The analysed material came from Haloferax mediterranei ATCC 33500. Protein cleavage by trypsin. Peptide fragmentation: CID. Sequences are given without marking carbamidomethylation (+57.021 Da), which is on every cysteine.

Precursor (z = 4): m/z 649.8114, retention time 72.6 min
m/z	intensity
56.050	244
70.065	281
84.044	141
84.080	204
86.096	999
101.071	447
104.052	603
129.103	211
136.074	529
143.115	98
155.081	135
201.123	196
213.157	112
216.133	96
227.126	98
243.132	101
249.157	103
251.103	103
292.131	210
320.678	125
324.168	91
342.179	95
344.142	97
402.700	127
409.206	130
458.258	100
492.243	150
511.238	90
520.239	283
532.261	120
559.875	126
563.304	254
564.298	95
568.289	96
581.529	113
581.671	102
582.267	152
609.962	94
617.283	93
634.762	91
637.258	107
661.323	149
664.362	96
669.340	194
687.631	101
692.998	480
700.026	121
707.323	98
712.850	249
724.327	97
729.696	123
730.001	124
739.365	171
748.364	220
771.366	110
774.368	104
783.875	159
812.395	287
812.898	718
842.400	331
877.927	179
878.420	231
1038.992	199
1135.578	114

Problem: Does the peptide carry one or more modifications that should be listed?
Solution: Nope.

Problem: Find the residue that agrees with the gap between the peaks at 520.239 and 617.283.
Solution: Measured gap 97.044 versus residue mass 97.053: a match to proline (P).

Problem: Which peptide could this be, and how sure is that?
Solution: IDYQPPGAMGAASAMDKDITLSESK (prob. 0.99)

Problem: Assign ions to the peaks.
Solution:
m/z 563.304: y5+
m/z 664.362: y6+ +T
m/z 1135.578: y10+
m/z 568.289: y10++
m/z 669.340: y12++ +AM
m/z 712.850: y13++ +S
m/z 748.364: y14++ +A
m/z 783.875: y15++ +A
m/z 812.395: y16++ +G
m/z 877.927: y17++ +M
m/z 1038.992: y21++
m/z 692.998: y21+++
m/z 520.239: b4+
m/z 617.283: b5+ +P
m/z 771.366: b7+ +PG
m/z 842.400: b8+ +A
m/z 129.103: y1-H2O+
m/z 216.133: y2-H2O+
m/z 324.168: y6-NH3++
m/z 739.365: y14-H2O++
m/z 201.123: a2+
m/z 492.243: a4+
m/z 155.081: internal-PG
m/z 458.258: internal-KDIT
m/z 70.065: Imm-P
m/z 84.044: Imm-E-H2O
m/z 84.080: Imm-K-NH3
m/z 86.096: Imm-L/I
m/z 101.071: Imm-Q
m/z 104.052: Imm-M
m/z 136.074: Imm-Y

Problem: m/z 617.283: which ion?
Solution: m/z 617.283 is identified as b5+, representing the first 5 residues (IDYQP), charge 1+.

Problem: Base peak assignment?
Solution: m/z 86.096 is Imm-L/I: the immonium ion of leucine or isoleucine.

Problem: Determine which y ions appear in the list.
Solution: y5, y6, y10, y12, y13, y14, y15, y16, y17 and y21.

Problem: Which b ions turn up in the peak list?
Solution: b4, b5, b7 and b8.